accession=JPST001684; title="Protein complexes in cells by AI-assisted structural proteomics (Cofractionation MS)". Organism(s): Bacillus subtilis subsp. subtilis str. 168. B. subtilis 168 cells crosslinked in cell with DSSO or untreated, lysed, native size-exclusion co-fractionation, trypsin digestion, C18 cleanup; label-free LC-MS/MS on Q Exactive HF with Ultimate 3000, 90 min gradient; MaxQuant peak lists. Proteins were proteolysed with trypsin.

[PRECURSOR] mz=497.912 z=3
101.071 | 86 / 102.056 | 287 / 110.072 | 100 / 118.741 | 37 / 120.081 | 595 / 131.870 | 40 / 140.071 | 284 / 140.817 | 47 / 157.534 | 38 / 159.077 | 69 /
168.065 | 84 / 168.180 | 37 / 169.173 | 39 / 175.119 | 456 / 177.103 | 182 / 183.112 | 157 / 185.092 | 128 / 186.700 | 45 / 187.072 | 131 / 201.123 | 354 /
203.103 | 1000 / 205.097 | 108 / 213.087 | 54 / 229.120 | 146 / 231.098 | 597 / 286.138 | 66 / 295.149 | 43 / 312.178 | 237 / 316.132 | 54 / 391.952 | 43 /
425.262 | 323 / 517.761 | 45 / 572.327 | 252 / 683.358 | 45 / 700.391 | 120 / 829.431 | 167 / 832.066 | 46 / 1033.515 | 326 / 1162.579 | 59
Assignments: 175.119 [y1], 312.178 [y2], 425.262 [y3], 572.327 [y4], 700.391 [y5], 829.431 [y6], 1033.515 [y8], 231.098 [b2], 295.149 [y2-NH3], 683.358 [y5-NH3], 213.087 [b2-H2O], 203.103 [a2], 159.077 [int. EG-CO], 177.103 [int. GF-CO], 187.072 [int. EG], 201.123 [int. EV-CO], 205.097 [int. GF], 229.120 [int. EV], 286.138 [int. VEG], 101.071 [imm Q], 102.056 [imm E], 110.072 [imm H], 120.081 [imm F]
What it could be: {"TEVEGFEQFLHR": "99%"}
Calculated monoisotopic mass: 1490.7154 Da
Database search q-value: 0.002
Specificity: one end was not made by the enzyme